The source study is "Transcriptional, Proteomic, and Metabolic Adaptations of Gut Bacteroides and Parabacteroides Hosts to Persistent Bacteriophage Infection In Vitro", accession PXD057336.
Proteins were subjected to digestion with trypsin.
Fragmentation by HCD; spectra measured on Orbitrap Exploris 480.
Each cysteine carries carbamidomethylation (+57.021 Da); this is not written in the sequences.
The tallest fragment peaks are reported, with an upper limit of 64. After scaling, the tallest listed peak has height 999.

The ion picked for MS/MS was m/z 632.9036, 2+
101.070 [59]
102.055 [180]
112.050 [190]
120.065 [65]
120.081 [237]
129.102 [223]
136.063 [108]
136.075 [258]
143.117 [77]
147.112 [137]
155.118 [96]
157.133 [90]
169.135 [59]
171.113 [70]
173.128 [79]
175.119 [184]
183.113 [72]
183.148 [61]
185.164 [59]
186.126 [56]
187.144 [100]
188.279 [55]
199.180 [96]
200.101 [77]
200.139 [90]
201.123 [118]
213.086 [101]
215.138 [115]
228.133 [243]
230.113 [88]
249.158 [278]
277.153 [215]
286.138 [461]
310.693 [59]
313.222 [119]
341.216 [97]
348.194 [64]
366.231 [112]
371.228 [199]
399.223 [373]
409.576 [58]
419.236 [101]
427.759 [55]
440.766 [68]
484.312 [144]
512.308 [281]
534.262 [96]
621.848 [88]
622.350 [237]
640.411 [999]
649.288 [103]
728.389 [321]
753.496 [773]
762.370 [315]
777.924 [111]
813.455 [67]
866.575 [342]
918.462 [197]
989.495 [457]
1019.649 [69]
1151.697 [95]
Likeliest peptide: IGDLILPIAAIR - medium; LGDLILPIAAIR - very low
Peaks accounted for, assuming the first: 143.117 -> a2 | 171.113 -> b2 | 175.119 -> y1 | 286.138 -> b3 | 371.228 -> a4 | 399.223 -> b4 | 484.312 -> a5 | 512.308 -> b5 | 640.411 -> y6 | 753.496 -> y7 | 866.575 -> y8 | 1151.697 -> y11
Probable second peptide in the scan: YLAGVLDSNASR, 2+, precursor 633.33. Ions: 277.153 -> b2 | 534.262 -> y5 | 649.288 -> y6 | 762.370 -> y7 | 918.462 -> y9 | 989.495 -> y10